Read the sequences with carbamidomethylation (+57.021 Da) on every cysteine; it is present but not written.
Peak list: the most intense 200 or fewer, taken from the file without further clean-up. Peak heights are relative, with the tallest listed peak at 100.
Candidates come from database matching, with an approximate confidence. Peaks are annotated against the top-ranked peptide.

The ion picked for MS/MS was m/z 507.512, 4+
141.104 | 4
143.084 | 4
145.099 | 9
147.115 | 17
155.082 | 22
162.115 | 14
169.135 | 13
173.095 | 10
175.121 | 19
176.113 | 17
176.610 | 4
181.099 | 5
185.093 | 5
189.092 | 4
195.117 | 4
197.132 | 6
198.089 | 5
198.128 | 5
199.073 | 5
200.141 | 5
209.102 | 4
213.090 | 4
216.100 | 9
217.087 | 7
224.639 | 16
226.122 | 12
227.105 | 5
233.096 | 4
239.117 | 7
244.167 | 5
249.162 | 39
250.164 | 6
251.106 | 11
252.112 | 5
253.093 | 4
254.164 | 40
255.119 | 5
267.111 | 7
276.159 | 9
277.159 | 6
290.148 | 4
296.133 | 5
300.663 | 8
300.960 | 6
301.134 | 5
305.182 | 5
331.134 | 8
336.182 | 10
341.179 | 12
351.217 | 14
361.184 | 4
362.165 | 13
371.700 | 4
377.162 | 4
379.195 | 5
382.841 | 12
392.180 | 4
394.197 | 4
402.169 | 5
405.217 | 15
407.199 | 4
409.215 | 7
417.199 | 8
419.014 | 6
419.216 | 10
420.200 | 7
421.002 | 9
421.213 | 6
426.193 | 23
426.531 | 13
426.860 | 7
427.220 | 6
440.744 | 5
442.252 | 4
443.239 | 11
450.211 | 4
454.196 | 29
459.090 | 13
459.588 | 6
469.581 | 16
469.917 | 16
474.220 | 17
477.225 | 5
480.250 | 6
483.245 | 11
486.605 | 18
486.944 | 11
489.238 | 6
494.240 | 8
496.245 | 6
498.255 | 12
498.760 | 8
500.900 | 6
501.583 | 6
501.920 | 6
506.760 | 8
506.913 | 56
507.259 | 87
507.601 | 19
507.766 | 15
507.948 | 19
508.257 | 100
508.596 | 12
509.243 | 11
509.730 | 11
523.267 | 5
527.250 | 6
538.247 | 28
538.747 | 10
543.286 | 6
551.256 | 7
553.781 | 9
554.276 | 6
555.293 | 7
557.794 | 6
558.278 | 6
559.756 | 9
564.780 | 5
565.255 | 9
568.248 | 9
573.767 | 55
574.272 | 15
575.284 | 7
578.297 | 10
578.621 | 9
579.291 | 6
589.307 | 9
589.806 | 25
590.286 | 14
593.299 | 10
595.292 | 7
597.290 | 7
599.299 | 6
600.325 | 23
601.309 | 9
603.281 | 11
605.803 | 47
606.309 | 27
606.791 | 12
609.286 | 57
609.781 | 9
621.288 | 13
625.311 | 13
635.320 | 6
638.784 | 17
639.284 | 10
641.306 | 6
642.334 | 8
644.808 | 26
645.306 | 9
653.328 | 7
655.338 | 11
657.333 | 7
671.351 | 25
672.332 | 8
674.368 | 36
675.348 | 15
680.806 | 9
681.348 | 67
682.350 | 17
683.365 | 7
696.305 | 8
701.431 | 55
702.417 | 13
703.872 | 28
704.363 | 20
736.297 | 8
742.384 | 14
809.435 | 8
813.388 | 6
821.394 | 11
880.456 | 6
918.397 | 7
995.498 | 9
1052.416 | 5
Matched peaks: 175.121 -> y(1)+, 483.245 -> y(4)+, 681.348 -> y(6)+, 341.179 -> y(6)++, 809.435 -> y(7)+, 440.744 -> y(8)++, 995.498 -> y(9)+, 498.255 -> y(9)++, 605.803 -> y(11)++, 655.338 -> y(12)++, 703.872 -> y(13)++, 469.581 -> y(13)+++, 277.159 -> b(2)+, 405.217 -> b(3)+, 621.288 -> b(5)+, 553.781 -> y(10)-NH3++, 597.290 -> y(11)-NH3++, 603.281 -> b(5)-H2O+, 249.162 -> a(2)+, 593.299 -> a(5)+, 527.250 -> int. PVSQD, 250.164 -> a(2)+ isotope, 469.917 -> y(13)+++ isotope, 498.760 -> y(9)++ isotope, 606.309 -> y(11)++ isotope, 682.350 -> y(6)+ isotope
Suggested sequence: YIQSEPVSQDAKPTGHNR [0.99]
Modifications: none; Share of listed intensity explained: 19%; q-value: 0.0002; Measured neutral mass: 2026.019 Da; Residues whose order the peaks leave open: Y1-I2, S4-E5, S8-Q9, P13-T14, G15-N17

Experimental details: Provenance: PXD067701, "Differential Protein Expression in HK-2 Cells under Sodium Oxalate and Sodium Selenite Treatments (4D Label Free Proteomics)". Origin (species): Homo sapiens. Recorded for this sample: strain: HK-2; material: cells. Digestion enzyme: trypsin. Tandem mass spectra were obtained on Q Exactive by means of HCD fragmentation.